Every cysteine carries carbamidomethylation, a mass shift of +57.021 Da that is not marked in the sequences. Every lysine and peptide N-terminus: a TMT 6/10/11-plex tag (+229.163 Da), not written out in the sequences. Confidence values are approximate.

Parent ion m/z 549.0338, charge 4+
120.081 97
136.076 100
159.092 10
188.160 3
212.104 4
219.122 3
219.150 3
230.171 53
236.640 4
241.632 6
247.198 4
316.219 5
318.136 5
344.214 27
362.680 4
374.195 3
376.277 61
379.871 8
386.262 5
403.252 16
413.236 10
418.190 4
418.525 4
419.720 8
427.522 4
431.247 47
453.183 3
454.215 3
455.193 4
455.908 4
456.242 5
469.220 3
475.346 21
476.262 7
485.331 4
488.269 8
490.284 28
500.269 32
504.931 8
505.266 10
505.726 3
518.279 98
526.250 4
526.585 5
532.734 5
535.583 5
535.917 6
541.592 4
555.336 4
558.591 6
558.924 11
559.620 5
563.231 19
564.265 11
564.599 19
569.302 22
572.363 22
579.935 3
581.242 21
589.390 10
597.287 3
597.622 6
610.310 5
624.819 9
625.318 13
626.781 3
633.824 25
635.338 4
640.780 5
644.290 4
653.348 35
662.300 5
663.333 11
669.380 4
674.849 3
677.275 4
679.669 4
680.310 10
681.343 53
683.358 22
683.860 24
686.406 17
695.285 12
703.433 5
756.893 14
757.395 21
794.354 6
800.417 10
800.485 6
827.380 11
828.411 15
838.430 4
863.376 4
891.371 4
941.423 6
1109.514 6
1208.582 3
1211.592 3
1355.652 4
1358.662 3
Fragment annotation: no ion series assigned
Ranking: unidentified

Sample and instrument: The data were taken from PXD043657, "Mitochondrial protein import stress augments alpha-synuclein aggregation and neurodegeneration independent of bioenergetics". Biological source: Mus musculus. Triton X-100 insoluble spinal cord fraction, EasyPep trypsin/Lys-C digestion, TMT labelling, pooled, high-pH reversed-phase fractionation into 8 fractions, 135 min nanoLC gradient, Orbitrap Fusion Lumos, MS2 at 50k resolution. Cleavage enzyme: trypsin. These spectra were measured on Orbitrap Fusion Lumos.